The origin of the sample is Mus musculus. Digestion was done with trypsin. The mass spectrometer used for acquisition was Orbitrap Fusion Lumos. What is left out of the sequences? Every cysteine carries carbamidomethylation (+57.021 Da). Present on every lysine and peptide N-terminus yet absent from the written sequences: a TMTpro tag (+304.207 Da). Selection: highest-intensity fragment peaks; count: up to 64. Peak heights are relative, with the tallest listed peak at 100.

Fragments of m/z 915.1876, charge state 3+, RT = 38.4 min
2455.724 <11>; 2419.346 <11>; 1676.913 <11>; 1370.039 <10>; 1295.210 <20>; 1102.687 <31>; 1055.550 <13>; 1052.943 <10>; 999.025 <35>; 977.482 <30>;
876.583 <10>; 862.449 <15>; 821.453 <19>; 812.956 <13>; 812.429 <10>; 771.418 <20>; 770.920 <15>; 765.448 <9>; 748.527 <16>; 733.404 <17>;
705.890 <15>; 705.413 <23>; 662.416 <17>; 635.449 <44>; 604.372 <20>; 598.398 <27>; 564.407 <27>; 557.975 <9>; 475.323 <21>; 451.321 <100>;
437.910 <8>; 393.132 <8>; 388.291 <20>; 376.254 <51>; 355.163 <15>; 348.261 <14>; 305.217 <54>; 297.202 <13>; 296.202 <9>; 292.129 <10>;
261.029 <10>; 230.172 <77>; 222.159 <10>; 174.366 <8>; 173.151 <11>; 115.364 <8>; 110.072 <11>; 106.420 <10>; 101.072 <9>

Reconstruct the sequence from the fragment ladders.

The precursor is at m/z 915.1876, its charge is 3+, and its neutral mass is 2742.541 Da.

Here is the y series, read from the C-terminus and starting from water plus a proton (19.018):
y1 451.321: +432.303 = K(+304.21)
y2 564.407: +113.086 = L/I
y3 635.449: +71.042 = A
y4 748.527: +113.078 = L/I
y5 876.583: +128.056 = Q
y7 1102.687: +226.104 = a gap, perhaps E + P
From the last y ion to the intact peptide (MH+): 1640.86 = a gap (residues unknown)

b series, read from the N-terminus, starting from a proton (1.007):
b1 376.254: +375.247 = A with the terminal +304.21
b2 475.323: +99.069 = V
b3 604.372: +129.049 = E
b4 733.404: +129.032 = E
b5 862.449: +129.045 = E
b6 977.482: +115.033 = D

Joining the ladders at b 977.482 and y 1102.687: 664.39 = a gap (residues unknown)

Sequence with mass gaps: AVEEED<gap 664.39><gap 226.104>QLALK. I and L are not distinguished.

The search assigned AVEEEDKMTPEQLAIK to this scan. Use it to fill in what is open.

664.39: K(+304.21)MT, 664.390 by calculation
226.104: PE, 226.095 by calculation
Its calculated mass is 2742.530 Da, and the precursor gives 2742.541.

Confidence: secure, 99%
Fragment annotation: {"y1 +K": 451.32, "y2 +I": 564.41, "y3 +A": 635.45, "y4 +L": 748.53, "y5 +Q": 876.58, "y7 +PE": 1102.69, "b1 +A": 376.25, "b2 +V": 475.32, "b3 +E": 604.37, "b4 +E": 733.40, "b5 +E": 862.45, "b6 +D": 977.48, "b8++ +KM": 770.92, "b9++ +T": 821.45, "b9-H2O++": 812.43, "a1": 348.26, "a4": 705.41, "int PEQ": 355.16, "imm(Q)": 101.07, "intact tag": 305.22, "b8++ M+1": 771.42}